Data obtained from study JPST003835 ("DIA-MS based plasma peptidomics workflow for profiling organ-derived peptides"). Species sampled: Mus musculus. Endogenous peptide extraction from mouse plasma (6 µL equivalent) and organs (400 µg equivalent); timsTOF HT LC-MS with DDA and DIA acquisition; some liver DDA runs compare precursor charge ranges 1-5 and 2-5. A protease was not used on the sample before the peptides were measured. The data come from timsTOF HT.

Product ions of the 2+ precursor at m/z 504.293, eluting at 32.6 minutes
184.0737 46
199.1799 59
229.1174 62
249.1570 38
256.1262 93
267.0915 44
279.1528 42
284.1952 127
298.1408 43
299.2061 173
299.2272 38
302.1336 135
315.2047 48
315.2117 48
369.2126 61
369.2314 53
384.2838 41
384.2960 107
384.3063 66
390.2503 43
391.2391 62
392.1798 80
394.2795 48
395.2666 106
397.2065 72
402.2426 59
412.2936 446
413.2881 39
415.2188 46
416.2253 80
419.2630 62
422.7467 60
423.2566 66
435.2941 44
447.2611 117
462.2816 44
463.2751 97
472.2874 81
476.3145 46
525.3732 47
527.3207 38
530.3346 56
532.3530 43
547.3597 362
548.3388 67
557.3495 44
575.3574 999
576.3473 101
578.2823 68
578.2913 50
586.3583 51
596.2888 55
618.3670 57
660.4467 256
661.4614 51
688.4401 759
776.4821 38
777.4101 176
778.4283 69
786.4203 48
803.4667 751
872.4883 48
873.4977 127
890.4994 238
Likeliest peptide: KGILYIDSV
Confidence in the match: possible
Alternatives: KGLLYIDSV (possible)
I/L variants: identical fragment masses.
Measured neutral mass: 1006.571 Da
Annotation (top candidate): 229.1174 internal ID | 284.1952 internal GIL | 299.2061 b3 | 302.1336 y3-H2O | 384.2960 a4 | 392.1798 internal YID | 394.2795 b4-H2O | 395.2666 b4-NH3 | 402.2426 b7++ | 412.2936 b4 | 415.2188 y4-H2O | 447.2611 internal GILY | 547.3597 a5 | 557.3495 b5-H2O | 575.3574 b5 | 578.2823 y5-H2O | 596.2888 y5 | 660.4467 a6 | 688.4401 b6 | 803.4667 b7 | 872.4883 b8-H2O | 890.4994 b8